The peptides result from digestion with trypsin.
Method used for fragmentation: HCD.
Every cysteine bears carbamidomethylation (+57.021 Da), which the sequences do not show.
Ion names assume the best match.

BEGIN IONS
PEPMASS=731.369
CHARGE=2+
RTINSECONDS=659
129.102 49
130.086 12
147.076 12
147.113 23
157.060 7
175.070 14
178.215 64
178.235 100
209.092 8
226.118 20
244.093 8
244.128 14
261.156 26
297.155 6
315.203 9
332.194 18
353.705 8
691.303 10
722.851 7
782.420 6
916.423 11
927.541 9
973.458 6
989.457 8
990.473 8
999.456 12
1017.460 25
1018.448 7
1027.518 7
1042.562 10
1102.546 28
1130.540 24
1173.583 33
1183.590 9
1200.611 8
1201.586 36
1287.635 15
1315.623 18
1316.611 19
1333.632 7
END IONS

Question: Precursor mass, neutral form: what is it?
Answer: M = (m/z − 1.00728) × 2 = 1460.723 Da.

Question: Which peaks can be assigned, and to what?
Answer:
y1 +K 147.113
y2 +N 261.156
y3 +A 332.194
y8 927.541
y9 +D 1042.562
y11 +SA 1200.611
b2 +SS 175.070
b7 691.303
b9 +PQ 916.423
b10 +T 1017.460
b11 +L 1130.540
b12 +A 1201.586
b13 +N 1315.623
y1-H2O 129.102
y1-NH3 130.086
y2-NH3 244.128
b2-H2O 157.060
b3-H2O 244.093
b10-H2O 999.456
b12-H2O 1183.590
a2 147.076
a11 1102.546
a12 1173.583
a13 1287.635
precursor-NH3++ 722.851
PQ internal 226.118

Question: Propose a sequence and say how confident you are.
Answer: SSSSADRPQTLANK (secure)

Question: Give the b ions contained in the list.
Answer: b2, b7, b9, b10, b11, b12 and b13.

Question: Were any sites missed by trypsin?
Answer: Zero.